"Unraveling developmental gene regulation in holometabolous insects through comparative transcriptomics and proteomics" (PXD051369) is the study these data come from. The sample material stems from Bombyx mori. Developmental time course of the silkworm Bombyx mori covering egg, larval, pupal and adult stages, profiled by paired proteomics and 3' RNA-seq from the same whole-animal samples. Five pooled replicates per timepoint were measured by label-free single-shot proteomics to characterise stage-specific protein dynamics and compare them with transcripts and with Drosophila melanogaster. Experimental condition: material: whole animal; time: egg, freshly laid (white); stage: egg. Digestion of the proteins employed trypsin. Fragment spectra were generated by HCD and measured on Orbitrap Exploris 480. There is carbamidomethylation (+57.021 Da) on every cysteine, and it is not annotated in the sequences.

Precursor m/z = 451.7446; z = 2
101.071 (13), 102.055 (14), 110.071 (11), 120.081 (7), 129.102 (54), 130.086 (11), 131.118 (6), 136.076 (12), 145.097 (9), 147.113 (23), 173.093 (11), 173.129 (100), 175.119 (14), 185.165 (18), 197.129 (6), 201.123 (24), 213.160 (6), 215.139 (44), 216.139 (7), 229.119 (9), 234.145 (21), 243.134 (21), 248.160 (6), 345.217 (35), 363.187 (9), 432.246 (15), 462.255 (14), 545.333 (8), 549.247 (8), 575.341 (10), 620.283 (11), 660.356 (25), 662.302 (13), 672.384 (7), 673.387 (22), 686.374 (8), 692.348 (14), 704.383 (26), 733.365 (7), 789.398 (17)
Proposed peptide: LEDLSPTK
Assignment confidence: high, 99%
Mods: none; Intensity explained: 39%; Backbone bonds with an ion: 7 of 7; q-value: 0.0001; Source protein: peptidylprolyl isomerase (FKBP59 homologue, Q5CCL2); Position in protein: 123-130; Order taken from the database: none
Fragment annotation:
129.102  y1-H2O
215.139  a2
345.217  y3
660.356  y6
147.113  y1
243.134  b2
789.398  y7
432.246  y4
102.055  immonium E
130.086  y1-NH3
545.333  y5
248.160  y2